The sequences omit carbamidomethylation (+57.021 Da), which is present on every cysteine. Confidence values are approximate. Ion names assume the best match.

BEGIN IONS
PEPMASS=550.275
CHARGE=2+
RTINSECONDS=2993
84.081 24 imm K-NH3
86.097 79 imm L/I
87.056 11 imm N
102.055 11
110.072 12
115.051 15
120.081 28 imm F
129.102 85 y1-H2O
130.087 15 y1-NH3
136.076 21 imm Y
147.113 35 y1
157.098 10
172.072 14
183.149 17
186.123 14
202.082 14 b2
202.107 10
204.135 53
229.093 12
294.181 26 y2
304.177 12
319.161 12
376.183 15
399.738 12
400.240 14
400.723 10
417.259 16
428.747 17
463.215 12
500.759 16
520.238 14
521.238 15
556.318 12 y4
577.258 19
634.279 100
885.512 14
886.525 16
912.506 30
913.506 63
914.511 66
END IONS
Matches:
- SNDNIYVFK 0.99
Mods: none; Molecular formula: C50H74N12O16; Calculated monoisotopic mass: 1098.5346 Da; Bond coverage: 4 of 8; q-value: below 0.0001; From protein: 30S ribosomal protein 3, chloroplastic (ycf65, D1J701); Protein positions: 2-10; Protein's organism: Ectocarpus siliculosus; Precursor neutral mass: 1098.535 Da; Residues the ladder does not order: S1-N2, D3-I5, Y6-V7
Likely interfering peptide: FRIPLGGGGGVGGGSGDGK/3 at m/z 548.95, with y2 204.135, b2 304.177, y3 319.161, y4 376.183, b3 417.259, y5 463.215, y6 520.238, y7 577.258, y8 634.279, b10 912.506

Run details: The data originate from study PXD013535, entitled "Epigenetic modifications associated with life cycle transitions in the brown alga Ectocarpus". The material is from Ectocarpus siliculosus. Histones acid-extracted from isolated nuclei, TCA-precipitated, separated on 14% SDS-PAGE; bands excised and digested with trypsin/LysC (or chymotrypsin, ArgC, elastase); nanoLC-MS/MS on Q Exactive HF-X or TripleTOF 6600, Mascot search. Proteins were subjected to digestion with trypsin. Acquisition details: instrument Q Exactive HF-X, fragmentation HCD.